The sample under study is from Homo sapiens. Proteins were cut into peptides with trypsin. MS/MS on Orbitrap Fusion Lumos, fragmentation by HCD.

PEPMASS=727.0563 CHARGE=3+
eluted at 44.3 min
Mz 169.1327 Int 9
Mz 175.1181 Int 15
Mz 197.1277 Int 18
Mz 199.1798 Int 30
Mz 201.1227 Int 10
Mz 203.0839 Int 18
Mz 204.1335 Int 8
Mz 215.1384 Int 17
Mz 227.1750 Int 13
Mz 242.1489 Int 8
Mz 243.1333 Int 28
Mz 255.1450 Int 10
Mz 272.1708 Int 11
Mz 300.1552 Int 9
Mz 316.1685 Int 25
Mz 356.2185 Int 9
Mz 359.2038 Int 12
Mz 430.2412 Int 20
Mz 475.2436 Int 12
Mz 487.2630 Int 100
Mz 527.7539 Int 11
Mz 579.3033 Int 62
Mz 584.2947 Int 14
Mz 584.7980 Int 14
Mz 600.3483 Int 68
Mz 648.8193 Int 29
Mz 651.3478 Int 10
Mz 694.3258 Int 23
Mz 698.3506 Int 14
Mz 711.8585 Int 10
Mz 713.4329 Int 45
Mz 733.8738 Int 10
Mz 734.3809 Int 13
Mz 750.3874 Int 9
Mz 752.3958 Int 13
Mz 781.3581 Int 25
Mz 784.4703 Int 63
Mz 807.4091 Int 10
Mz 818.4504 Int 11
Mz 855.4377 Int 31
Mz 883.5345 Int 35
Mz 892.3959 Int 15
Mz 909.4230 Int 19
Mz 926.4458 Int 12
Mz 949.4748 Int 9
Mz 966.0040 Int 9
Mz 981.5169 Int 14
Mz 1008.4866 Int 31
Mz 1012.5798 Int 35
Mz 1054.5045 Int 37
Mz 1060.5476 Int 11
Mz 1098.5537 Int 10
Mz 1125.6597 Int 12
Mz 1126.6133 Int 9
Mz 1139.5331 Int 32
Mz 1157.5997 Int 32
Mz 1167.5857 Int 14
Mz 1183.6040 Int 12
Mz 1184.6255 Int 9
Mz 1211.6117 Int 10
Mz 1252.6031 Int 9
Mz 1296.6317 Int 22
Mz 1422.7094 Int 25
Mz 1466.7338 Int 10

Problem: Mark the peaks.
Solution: y1 +R at 175.1181, y2 +P at 272.1708, y3 +S at 359.2038, y4 +A at 430.2412, y5 +G at 487.2630, y6 +I at 600.3483, y7 +L at 713.4329, y8 +A at 784.4703, y9 +V at 883.5345, y10 +E at 1012.5798, y11 +L at 1125.6597, b2 +LL at 227.1750, b6 at 651.3478, b7 +T at 752.3958, b8 +C[Propionamide] at 926.4458, b9 +Q at 1054.5045, b9++ at 527.7539, b10 +L at 1167.5857, b10++ at 584.2947, b11 +E at 1296.6317, b11++ at 648.8193, b12++ +V at 698.3506, b13 +A at 1466.7338, b13++ at 733.8738, y2-NH3 at 255.1450, b7-H2O at 734.3809, a2 at 199.1798, int. LE-CO at 215.1384, int. QL at 242.1489, int. LE at 243.1333, int. EVA at 300.1552, b10++ isotope at 584.7980

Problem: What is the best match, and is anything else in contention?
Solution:
  LLHTADTC[Propionamide]QLEVALIGASPR: fairly high

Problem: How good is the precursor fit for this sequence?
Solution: Calculated m/z 727.0562 implies an error of +0.2 ppm.

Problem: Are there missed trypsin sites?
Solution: Count: 0.

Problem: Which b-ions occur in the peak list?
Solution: b2, b6, b7, b8, b9, b10, b11, b12 and b13.

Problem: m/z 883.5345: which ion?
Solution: m/z 883.5345 is labelled y9, which refers to the last 9 residues (VALIGASPR), charge 1+.